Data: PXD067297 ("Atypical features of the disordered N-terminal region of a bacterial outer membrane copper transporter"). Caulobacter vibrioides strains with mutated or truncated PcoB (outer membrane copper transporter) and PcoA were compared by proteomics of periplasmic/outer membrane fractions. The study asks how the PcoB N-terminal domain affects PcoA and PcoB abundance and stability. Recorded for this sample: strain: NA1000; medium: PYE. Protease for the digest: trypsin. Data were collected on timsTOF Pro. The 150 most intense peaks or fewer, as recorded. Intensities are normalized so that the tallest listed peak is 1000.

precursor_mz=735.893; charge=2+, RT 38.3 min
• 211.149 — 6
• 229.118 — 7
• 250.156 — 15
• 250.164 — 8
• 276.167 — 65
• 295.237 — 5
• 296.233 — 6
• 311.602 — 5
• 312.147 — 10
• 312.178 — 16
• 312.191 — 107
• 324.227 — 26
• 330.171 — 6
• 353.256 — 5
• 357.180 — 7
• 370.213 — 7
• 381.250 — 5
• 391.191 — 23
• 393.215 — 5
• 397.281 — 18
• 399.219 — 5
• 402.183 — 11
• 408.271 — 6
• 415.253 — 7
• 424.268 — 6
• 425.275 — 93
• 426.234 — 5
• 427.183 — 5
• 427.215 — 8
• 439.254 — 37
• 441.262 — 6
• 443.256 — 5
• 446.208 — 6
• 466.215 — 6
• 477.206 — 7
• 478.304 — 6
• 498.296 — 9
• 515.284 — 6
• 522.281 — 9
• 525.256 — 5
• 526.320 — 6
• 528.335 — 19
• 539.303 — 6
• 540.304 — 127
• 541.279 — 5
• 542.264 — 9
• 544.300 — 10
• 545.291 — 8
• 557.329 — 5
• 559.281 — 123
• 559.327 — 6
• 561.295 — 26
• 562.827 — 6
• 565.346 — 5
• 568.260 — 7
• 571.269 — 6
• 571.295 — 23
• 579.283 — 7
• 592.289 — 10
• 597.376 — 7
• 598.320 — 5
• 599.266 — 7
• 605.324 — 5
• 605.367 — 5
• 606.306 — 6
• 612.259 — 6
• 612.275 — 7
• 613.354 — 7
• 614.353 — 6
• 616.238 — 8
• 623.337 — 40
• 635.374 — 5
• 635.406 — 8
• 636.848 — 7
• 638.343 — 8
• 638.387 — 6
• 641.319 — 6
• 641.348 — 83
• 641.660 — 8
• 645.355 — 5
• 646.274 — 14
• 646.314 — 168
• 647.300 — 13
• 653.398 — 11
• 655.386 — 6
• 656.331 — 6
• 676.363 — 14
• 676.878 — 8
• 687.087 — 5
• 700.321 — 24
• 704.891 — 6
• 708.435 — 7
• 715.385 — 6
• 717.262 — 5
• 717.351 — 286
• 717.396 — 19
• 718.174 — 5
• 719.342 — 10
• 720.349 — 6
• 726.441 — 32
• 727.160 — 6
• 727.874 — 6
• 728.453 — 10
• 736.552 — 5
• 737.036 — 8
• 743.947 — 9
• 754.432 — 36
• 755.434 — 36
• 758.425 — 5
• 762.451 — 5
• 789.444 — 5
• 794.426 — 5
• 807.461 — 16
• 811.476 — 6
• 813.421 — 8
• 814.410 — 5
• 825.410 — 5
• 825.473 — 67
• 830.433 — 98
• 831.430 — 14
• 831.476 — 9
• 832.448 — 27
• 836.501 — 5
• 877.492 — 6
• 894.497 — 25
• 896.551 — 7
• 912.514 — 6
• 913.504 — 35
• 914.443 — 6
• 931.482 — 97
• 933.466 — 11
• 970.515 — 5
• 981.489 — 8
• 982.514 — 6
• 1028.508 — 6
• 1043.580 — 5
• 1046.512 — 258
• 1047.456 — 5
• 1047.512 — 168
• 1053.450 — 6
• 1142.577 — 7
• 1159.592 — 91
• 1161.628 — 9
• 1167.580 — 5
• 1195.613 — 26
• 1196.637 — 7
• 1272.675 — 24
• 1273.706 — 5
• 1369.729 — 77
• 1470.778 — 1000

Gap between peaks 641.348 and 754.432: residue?
It works out to 113.084, which fits leucine or isoleucine (L/I) (residue mass 113.084).

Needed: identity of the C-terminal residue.
Arginine [R].

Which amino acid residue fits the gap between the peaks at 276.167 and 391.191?
For a gap of 115.024, the match is aspartate (D), with residue mass 115.027.

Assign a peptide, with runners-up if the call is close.
TPLLDTIASPADTR
How sure: confident
Next best: nothing close

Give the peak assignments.
229.118 -> LD internal, 276.167 -> y2, 312.191 -> b3, 324.227 -> PLL internal, 391.191 -> y3, 397.281 -> a4, 425.275 -> b4, 439.254 -> PLLD internal, 540.304 -> b5, 559.281 -> y5, 571.295 -> y11-H2O++, 613.354 -> a6, 623.337 -> b6-H2O, 636.848 -> y12++, 641.348 -> b6, 646.314 -> y6, 676.363 -> y13-H2O++, 700.321 -> y7-NH3, 717.351 -> y7, 726.441 -> a7, 754.432 -> b7, 807.461 -> b8-H2O, 825.473 -> b8, 830.433 -> y8, 831.430 -> y8 iso1, 894.497 -> b9-H2O, 931.482 -> y9, 1046.512 -> y10, 1047.512 -> y10 iso1, 1159.592 -> y11, 1195.613 -> b12, 1272.675 -> y12, 1369.729 -> y13, 1470.778 -> precursor